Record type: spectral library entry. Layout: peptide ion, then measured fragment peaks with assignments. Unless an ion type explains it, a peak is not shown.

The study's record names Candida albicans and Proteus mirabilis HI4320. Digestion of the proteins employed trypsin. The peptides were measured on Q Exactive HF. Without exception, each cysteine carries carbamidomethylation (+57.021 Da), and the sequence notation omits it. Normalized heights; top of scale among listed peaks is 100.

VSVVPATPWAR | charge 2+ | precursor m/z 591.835
pic 159.113 / 10 <a2>
pic 169.097 / 17 <b2-H2O>
pic 175.119 / 18 <y1>
pic 187.108 / 20 <b2>
pic 256.145 / 3 <int PW-CO>
pic 268.166 / 58 <b3-H2O>
pic 270.145 / 5 <int PAT>
pic 284.140 / 7 <int PW>
pic 286.176 / 20 <b3>
pic 355.177 / 6 <int PWA>
pic 512.262 / 14 <y4-NH3>
pic 529.287 / 18 <y4>
pic 630.335 / 6 <y5>
pic 701.378 / 9 <y6>
pic 781.395 / 6 <y7-NH3>
pic 798.426 / 100 <y7>
pic 897.498 / 8 <y8>
pic 996.564 / 3 <y9>
Probability correct: 99%